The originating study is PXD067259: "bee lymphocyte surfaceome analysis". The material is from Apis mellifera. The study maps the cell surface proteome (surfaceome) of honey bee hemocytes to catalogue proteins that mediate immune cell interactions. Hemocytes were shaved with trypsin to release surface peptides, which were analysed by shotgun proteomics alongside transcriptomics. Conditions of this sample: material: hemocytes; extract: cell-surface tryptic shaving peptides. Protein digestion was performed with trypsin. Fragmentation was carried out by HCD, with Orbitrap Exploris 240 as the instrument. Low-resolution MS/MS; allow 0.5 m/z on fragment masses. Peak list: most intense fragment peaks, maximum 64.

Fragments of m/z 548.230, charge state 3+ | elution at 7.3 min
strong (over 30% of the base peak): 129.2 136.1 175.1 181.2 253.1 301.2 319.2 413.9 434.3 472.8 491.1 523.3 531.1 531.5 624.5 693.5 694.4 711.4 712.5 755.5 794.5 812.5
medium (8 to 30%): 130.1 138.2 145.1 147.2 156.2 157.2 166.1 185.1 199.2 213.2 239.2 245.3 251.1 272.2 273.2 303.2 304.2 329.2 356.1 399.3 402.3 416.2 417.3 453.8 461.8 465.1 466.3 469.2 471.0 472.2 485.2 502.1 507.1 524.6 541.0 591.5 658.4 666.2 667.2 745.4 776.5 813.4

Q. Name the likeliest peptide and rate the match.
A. HDYDYHTSTSSSSR
Confidence: very high
Alternative assignments: n/a

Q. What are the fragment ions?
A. 136.1 = Y immonium; 157.2 = y1-H2O; 175.1 = y1; 253.1 = b2; 356.1 = y7²⁺; 416.2 = b3; 523.3 = y5; 531.1 = b4; 624.5 = y6; 694.4 = b5; 711.4 = y7; 712.5 = y7 13C; 812.5 = y8

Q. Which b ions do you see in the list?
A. b2, b3, b4 and b5.

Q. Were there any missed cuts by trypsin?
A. No missed sites.